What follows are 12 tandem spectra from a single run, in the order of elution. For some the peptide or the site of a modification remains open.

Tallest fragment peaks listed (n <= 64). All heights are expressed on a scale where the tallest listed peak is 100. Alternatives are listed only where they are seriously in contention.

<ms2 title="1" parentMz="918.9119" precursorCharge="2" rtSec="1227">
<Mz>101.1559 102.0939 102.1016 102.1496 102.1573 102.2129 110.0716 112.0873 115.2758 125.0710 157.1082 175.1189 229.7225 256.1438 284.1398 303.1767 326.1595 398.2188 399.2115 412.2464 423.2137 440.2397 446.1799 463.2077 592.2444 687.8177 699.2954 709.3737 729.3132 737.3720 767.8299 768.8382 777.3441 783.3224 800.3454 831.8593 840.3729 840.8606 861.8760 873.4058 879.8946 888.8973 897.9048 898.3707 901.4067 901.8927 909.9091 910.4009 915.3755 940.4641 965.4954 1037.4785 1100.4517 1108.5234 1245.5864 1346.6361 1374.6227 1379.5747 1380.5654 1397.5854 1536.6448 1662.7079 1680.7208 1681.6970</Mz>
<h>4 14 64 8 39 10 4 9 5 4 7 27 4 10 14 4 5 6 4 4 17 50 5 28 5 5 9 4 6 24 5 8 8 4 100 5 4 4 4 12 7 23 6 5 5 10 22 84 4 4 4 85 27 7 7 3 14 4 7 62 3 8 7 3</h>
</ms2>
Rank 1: PWRPAEGQDAHEC[Carbamidomethyl]QR [confident]
Theoretical neutral mass: 1835.8122 Da
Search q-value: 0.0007
Protein match: Laminin subunit beta-3 (LAMB3, Q13751)
Annotation:
m/z 800.3454: y6
m/z 1037.4785: b9
m/z 910.4009: precursor-NH3 2+
m/z 1397.5854: y12
m/z 440.2397: b3
m/z 463.2077: y3
m/z 175.1189: y1
m/z 1100.4517: y9
m/z 737.3720: b6
m/z 909.9091: precursor-H2O 2+
m/z 423.2137: b3-NH3
m/z 1374.6227: b12
m/z 284.1398: b2
m/z 256.1438: a2
m/z 699.2954: y12 2+
m/z 112.0873: imm(R-NH3)
m/z 777.3441: y13 2+
m/z 768.8382: y13-NH3 2+
m/z 1662.7079: b14
m/z 1108.5234: b10
m/z 1245.5864: b11
m/z 1380.5654: y12-NH3
m/z 157.1082: y1-H2O
m/z 729.3132: y5
m/z 831.8593: b14 2+
m/z 687.8177: b12 2+
m/z 446.1799: y3-NH3
m/z 592.2444: y4
m/z 767.8299: b13 2+
m/z 412.2464: a3
m/z 861.8760: y14-NH3 2+
m/z 783.3224: y6-NH3
m/z 1379.5747: y12-H2O
m/z 303.1767: y2
m/z 915.3755: y7
m/z 709.3737: a6
m/z 110.0716: imm(H)
m/z 1536.6448: y13-NH3

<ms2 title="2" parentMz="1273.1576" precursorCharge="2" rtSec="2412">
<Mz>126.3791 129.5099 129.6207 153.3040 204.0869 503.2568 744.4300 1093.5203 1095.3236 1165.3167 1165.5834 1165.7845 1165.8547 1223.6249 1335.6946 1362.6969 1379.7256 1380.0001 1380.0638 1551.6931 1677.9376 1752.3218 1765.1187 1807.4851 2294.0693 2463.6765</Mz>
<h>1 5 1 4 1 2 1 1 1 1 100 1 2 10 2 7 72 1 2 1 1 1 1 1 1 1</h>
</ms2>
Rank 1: not identified

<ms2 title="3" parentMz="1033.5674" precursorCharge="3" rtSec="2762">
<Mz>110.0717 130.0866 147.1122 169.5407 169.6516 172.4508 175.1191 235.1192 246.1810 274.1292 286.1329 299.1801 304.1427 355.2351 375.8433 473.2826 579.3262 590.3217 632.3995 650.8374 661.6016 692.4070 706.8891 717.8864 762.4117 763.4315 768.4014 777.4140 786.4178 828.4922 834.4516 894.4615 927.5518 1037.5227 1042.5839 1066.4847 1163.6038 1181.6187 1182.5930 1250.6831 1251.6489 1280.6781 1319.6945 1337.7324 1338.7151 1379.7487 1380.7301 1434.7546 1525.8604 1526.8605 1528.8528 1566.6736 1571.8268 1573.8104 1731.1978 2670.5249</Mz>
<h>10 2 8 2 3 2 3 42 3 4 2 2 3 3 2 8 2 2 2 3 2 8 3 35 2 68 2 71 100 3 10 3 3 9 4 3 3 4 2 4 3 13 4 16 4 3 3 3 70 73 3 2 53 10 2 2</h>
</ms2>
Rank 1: no reliable match

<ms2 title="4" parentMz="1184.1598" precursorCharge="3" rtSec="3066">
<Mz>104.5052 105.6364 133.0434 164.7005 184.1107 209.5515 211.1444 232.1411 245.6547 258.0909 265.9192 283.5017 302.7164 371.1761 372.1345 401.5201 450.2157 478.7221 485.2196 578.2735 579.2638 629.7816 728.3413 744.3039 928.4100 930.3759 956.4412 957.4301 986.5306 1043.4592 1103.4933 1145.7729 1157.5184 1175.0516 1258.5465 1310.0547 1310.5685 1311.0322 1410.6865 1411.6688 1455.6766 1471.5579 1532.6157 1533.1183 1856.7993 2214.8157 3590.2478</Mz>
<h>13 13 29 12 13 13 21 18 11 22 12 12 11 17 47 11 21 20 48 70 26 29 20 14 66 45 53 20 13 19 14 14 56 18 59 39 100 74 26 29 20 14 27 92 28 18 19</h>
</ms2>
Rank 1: LPC[Carbamidomethyl]NPC[Carbamidomethyl]STPASC[Carbamidomethyl]TSC[Carbamidomethyl]PSC[Carbamidomethyl]GPVTGGSPSGHGASMGR at M+2 [fairly confident]
Theoretical neutral mass: 3547.4465 Da
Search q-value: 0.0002
Protein match: Keratin, type I cuticular Ha7 (KRT37, O76014)
Annotation:
m/z 1533.1183: y31 2+ isotope
m/z 578.2735: y6
m/z 928.4100: y20 2+
m/z 1258.5465: y14
m/z 1157.5184: y13
m/z 956.4412: y10
m/z 485.2196: b4
m/z 372.1345: int PC[Carbamidomethyl]N
m/z 930.3759: b8
m/z 1310.0547: y27 2+
m/z 133.0434: imm(C(cam))
m/z 629.7816: y14 2+
m/z 1532.6157: y31 2+
m/z 579.2638: y13 2+
m/z 258.0909: int PC[Carbamidomethyl]
m/z 450.2157: y4
m/z 211.1444: b2
m/z 478.7221: y10 2+
m/z 1043.4592: y11
m/z 232.1411: y2
m/z 371.1761: b3

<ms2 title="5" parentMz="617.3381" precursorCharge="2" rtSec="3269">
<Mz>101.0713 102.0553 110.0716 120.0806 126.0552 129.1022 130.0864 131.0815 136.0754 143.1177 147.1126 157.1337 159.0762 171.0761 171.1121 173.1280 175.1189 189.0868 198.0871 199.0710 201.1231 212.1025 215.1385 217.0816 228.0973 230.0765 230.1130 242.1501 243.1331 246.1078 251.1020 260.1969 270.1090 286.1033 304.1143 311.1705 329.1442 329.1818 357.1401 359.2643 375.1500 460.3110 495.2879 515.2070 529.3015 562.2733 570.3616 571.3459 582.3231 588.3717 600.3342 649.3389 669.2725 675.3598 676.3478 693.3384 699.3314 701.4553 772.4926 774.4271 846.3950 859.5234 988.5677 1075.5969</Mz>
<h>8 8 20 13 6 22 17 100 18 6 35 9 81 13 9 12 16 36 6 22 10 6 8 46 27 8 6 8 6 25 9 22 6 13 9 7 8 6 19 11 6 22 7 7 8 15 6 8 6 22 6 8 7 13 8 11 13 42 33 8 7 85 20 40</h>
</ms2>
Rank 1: SASESALQTVIK [confident]
Theoretical neutral mass: 1232.6612 Da
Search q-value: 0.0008
Protein match: Laminin subunit alpha-3 (LAMA3, Q16787)
Annotation:
m/z 131.0815: a2
m/z 859.5234: y8
m/z 159.0762: b2
m/z 217.0816: int SE
m/z 701.4553: y6
m/z 1075.5969: y10
m/z 189.0868: int SE-CO
m/z 147.1126: y1
m/z 772.4926: y7
m/z 228.0973: b3-H2O
m/z 246.1078: b3
m/z 588.3717: y5
m/z 260.1969: y2
m/z 460.3110: y4
m/z 129.1022: y1-H2O
m/z 199.0710: int SE-H2O
m/z 988.5677: y9
m/z 357.1401: b4-H2O
m/z 130.0864: y1-NH3
m/z 286.1033: int SES-H2O
m/z 173.1280: int TV-CO
m/z 359.2643: y3
m/z 201.1231: int TV
m/z 304.1143: int SES
m/z 101.0713: imm(Q)
m/z 242.1501: int LQ
m/z 571.3459: y5-NH3
m/z 529.3015: y10-H2O 2+
m/z 102.0553: imm(E)
m/z 311.1705: int QTV-H2O
m/z 515.2070: b6-H2O
m/z 230.1130: int QT
m/z 375.1500: b4
m/z 570.3616: y5-H2O
m/z 329.1818: int QTV
m/z 212.1025: int QT-H2O

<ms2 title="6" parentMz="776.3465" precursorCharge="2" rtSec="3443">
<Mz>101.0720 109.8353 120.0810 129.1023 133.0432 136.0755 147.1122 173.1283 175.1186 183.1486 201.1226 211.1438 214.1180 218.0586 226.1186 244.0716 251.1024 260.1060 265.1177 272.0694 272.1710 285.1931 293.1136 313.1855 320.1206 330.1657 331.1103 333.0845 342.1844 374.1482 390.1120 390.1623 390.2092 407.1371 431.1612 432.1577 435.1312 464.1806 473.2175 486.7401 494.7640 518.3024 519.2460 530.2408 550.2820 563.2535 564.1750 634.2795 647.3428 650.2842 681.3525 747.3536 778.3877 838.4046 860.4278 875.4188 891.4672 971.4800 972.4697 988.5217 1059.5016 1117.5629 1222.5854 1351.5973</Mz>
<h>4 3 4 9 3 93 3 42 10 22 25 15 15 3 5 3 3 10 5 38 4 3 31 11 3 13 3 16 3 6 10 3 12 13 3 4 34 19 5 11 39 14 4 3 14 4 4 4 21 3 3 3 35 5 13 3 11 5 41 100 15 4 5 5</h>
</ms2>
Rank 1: C[Carbamidomethyl]Q[Ammonia-loss]YEPIMETNRK [leaning]
Annotation:
m/z 988.5217: y8
m/z 136.0755: imm(Y)
m/z 494.7640: y8 2+
m/z 272.0694: b2
m/z 778.3877: y6
m/z 435.1312: b3
m/z 293.1136: int YE
m/z 183.1486: int PI-CO
m/z 647.3428: y5
m/z 211.1438: int PI
m/z 518.3024: y4
m/z 550.2820: y9-H2O 2+
m/z 407.1371: a3
m/z 891.4672: y7
m/z 129.1023: y1-H2O
m/z 265.1177: int YE-CO
m/z 564.1750: b4
m/z 1117.5629: y9
m/z 244.0716: a2
m/z 390.1623: int YEP
m/z 133.0432: a1
m/z 342.1844: int PIM
m/z 147.1122: y1

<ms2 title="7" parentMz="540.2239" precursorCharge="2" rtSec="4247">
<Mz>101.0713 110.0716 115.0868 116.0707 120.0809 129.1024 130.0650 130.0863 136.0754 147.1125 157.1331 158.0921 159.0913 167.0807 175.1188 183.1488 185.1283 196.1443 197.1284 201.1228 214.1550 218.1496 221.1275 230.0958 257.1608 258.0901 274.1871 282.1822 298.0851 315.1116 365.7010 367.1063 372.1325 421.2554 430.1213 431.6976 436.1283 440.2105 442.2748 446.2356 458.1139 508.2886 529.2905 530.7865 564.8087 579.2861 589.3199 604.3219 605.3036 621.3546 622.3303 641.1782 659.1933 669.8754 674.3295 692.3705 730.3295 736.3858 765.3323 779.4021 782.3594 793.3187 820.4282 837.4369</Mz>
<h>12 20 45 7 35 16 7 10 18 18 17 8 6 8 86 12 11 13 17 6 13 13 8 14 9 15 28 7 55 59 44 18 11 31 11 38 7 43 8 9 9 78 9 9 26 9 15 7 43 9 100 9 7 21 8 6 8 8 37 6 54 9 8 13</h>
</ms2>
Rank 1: C[Pyro-carbamidomethyl]GPC[Carbamidomethyl]NSFVR [leaning]
Annotation:
m/z 622.3303: y5
m/z 175.1188: y1
m/z 508.2886: y4
m/z 315.1116: int GPC[Carbamidomethyl]
m/z 298.0851: b3
m/z 782.3594: y6
m/z 605.3036: y5-NH3
m/z 440.2105: y7 2+
m/z 431.6976: y7-NH3 2+
m/z 765.3323: y6-NH3
m/z 120.0809: imm(F)
m/z 421.2554: y3
m/z 274.1871: y2
m/z 258.0901: int PC[Carbamidomethyl]
m/z 230.0958: int PC[Carbamidomethyl]-CO
m/z 430.1213: a4
m/z 372.1325: int PC[Carbamidomethyl]N
m/z 641.1782: b6-H2O
m/z 257.1608: y2-NH3
m/z 458.1139: b4
m/z 158.0921: y1-NH3
m/z 659.1933: b6
m/z 604.3219: y5-H2O

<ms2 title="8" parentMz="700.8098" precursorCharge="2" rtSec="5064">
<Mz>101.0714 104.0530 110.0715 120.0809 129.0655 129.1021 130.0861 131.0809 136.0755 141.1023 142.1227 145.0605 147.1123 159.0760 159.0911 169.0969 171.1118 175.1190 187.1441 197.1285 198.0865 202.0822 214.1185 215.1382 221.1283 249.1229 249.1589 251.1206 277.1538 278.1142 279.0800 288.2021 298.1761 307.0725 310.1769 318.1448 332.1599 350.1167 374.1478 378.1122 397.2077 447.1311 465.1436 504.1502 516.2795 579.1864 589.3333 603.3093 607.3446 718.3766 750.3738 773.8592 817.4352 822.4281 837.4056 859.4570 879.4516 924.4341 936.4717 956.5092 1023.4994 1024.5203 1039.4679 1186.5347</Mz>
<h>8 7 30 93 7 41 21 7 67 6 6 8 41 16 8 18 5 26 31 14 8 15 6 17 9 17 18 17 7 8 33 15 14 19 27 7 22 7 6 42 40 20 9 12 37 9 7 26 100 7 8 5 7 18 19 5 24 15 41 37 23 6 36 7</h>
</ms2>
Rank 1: C[Pyro-carbamidomethyl]YASGGSQPLSYK [leaning]
Annotation:
m/z 607.3446: y5
m/z 136.0755: imm(Y)
m/z 378.1122: b3
m/z 936.4717: y9
m/z 129.1021: y1-H2O
m/z 147.1123: y1
m/z 397.2077: y3
m/z 279.0800: a2
m/z 310.1769: y2
m/z 879.4516: y8
m/z 1023.4994: y10
m/z 130.0861: y1-NH3
m/z 447.1311: b4-H2O
m/z 307.0725: b2
m/z 822.4281: y7
m/z 159.0760: int AS
m/z 202.0822: int SGG
m/z 298.1761: int PLS
m/z 504.1502: b5-H2O
m/z 579.1864: b6
m/z 465.1436: b4
m/z 145.0605: int SG
m/z 101.0714: imm(Q)
m/z 131.0809: int AS-CO
m/z 718.3766: y6-NH3
m/z 589.3333: y5-H2O
m/z 350.1167: a3

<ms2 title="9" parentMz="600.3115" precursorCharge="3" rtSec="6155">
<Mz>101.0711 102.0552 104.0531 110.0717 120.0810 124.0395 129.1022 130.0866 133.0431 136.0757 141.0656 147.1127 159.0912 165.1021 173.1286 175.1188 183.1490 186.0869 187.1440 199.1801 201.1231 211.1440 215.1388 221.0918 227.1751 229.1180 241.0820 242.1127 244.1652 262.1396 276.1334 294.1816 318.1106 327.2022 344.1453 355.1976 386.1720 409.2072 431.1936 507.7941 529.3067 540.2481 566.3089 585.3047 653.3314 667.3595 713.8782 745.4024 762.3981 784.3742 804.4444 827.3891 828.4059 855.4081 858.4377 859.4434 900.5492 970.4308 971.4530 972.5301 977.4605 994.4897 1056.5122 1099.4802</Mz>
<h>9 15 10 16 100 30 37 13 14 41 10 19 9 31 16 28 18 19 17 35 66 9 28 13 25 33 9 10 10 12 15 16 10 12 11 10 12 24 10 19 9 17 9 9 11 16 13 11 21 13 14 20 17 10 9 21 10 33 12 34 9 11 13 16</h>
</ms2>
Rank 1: FQPSGILLDHQTWTR [fairly confident]
Theoretical neutral mass: 1797.9162 Da
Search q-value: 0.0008
Protein match: Laminin subunit alpha-3 (LAMA3, Q16787)
Annotation:
m/z 120.0810: imm(F)
m/z 175.1188: y1
m/z 762.3981: b13 2+
m/z 828.4059: y6
m/z 110.0717: imm(H)
m/z 276.1334: b2
m/z 1056.5122: y8
m/z 713.8782: y12 2+
m/z 242.1127: int PSG
m/z 355.1976: int PSGI
m/z 159.0912: imm(W)
m/z 101.0711: imm(Q)
m/z 585.3047: y9 2+

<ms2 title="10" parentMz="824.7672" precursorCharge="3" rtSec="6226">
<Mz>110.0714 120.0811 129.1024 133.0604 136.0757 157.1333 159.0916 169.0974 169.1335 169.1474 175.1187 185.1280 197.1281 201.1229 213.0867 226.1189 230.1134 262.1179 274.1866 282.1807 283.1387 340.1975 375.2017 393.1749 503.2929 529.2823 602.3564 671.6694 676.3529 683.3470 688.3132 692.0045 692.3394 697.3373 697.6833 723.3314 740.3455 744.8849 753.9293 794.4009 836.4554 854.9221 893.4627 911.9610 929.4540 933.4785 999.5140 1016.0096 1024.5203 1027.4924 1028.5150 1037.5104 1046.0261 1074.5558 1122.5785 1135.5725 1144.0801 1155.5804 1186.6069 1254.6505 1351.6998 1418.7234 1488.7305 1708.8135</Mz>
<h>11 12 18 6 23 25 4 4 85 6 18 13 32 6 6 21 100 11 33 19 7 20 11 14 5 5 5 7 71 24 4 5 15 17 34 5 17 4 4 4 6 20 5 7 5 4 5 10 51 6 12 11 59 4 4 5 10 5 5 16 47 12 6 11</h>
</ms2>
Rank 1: LAPVPQ[Deamidated]RGYHPPSAYYAVSQLR at M+1 [fairly confident]
Theoretical neutral mass: 2470.2757 Da
Protein match: Laminin subunit beta-3 (LAMB3, Q13751)
Annotation:
m/z 676.3529: y12 2+
m/z 1046.0261: y18 2+
m/z 1351.6998: y12
m/z 157.1333: a2
m/z 136.0757: imm(Y)
m/z 854.9221: y15 2+
m/z 282.1807: b3
m/z 175.1187: y1
m/z 740.3455: int PQ[Deamidated]RGYH
m/z 1254.6505: y11
m/z 185.1280: b2
m/z 1028.5150: b19 2+
m/z 110.0714: imm(H)
m/z 1037.5104: y18-NH3 2+
m/z 1144.0801: y20 2+
m/z 836.4554: y7
m/z 999.5140: y8
m/z 503.2929: y4
m/z 602.3564: y5
m/z 1135.5725: y20-NH3 2+
m/z 744.8849: y13 2+

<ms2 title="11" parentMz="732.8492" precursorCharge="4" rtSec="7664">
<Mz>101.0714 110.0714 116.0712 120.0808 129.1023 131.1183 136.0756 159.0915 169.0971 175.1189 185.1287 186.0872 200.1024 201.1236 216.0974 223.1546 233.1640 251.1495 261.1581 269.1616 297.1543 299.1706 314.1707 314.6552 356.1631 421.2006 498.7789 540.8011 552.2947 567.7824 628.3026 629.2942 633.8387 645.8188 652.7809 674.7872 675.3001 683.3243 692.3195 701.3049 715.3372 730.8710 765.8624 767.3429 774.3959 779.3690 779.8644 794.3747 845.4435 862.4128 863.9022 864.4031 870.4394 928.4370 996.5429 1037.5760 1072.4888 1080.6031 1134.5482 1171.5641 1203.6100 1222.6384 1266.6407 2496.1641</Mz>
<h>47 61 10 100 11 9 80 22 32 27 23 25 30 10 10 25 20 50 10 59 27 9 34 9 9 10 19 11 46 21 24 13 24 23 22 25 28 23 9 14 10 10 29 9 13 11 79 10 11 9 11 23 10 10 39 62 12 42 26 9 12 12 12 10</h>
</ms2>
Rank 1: HLHNFEATHC[Carbamidomethyl]TPLPAQNFQMPWHL at M+2 [fairly confident]
Theoretical neutral mass: 2925.3592 Da
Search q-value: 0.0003
Protein match: Phosphatidylserine lipase ABHD16A (ABHD16A, O95870)
Annotation:
m/z 120.0808: imm(F)
m/z 779.8644: b13 2+
m/z 110.0714: imm(H)
m/z 269.1616: y2
m/z 251.1495: b2
m/z 101.0714: imm(Q)
m/z 552.2947: y4
m/z 297.1543: int PAQ
m/z 674.7872: b11 2+
m/z 223.1546: a2
m/z 864.4031: b15 2+ isotope
m/z 683.3243: y5
m/z 159.0915: imm(W)
m/z 1072.4888: y8
m/z 863.9022: b15 2+
m/z 794.3747: y6-NH3

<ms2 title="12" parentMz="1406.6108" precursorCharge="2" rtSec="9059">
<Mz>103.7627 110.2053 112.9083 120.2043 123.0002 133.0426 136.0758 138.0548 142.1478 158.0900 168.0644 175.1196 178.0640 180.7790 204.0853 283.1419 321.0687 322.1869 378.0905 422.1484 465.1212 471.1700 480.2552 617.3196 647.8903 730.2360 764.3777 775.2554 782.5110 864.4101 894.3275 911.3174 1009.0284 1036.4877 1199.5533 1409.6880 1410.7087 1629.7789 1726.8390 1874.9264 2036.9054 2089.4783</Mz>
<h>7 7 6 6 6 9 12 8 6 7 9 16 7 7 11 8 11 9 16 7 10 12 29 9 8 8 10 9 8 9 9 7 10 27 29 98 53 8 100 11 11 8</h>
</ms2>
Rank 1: YFC[Carbamidomethyl]C[Carbamidomethyl]GSYFPGYPIYGTNFHGTFR at M+1 [confident]
Theoretical neutral mass: 2810.2046 Da
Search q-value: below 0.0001
Protein match: Keratin-associated protein 7-1 (KRTAP7-1, Q8IUC3)
Annotation:
m/z 1726.8390: y15
m/z 1409.6880: y12
m/z 1199.5533: y10
m/z 480.2552: y4
m/z 1036.4877: y9
m/z 378.0905: int C[Carbamidomethyl]C[Carbamidomethyl]G
m/z 175.1196: y1
m/z 471.1700: b3
m/z 136.0758: imm(Y)
m/z 321.0687: int C[Carbamidomethyl]C[Carbamidomethyl]
m/z 764.3777: y6
m/z 465.1212: int C[Carbamidomethyl]C[Carbamidomethyl]GS
m/z 133.0426: imm(C(cam))
m/z 617.3196: y5
m/z 322.1869: y2
m/z 775.2554: b6
m/z 1629.7789: y14
m/z 283.1419: a2
m/z 158.0900: y1-NH3

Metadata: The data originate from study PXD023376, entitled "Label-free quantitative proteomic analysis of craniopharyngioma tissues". Derived from Homo sapiens. Protease used: trypsin. For these measurements the instrument was Q Exactive Plus and fragmentation was done by HCD.